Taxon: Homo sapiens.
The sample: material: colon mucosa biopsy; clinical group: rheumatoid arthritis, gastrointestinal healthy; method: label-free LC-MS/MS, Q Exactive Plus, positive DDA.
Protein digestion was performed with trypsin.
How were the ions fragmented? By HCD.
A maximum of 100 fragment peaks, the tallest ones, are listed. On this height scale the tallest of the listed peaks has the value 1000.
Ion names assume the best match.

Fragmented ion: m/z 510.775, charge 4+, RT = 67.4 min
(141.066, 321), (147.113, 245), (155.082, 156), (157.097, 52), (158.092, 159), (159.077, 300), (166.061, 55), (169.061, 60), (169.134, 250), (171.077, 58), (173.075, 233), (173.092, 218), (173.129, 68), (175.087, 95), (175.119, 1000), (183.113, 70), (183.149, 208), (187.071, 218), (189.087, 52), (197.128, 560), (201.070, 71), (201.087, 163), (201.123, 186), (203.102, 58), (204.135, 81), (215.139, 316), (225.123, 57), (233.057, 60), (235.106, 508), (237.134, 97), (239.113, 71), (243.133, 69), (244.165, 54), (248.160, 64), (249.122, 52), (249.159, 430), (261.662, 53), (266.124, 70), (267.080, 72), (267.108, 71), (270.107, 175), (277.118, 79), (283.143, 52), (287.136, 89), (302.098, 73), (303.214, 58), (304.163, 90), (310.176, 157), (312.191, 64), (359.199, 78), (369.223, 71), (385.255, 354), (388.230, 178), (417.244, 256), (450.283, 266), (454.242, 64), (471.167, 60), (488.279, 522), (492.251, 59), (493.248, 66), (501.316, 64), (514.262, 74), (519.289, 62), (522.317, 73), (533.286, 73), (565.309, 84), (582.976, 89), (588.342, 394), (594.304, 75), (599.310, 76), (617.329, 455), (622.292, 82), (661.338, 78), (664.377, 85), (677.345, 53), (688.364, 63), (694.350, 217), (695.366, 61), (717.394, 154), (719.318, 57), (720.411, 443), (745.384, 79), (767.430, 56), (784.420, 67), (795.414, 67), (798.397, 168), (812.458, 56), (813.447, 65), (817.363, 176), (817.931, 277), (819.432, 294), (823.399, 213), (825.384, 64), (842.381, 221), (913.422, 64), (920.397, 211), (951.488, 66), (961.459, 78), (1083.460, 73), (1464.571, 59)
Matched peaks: 158.09 = y1-NH3; 175.12 = y1; 249.16 = a2; 303.21 = y2; 450.28 = y3; 492.25 = b4; 565.31 = y4; 694.35 = y5; 795.41 = b13++; 817.93 = y13++; 823.40 = y6; 951.49 = y7
Candidate: YLQSVRPLMKEEDFKR picked at isotope +1
Probability correct: 90%
Modified residues: none; Elemental formula: C91H147N25O26S; Organism: Homo sapiens; Order not fixed by the main ion series: Y1-Q3, V5-M9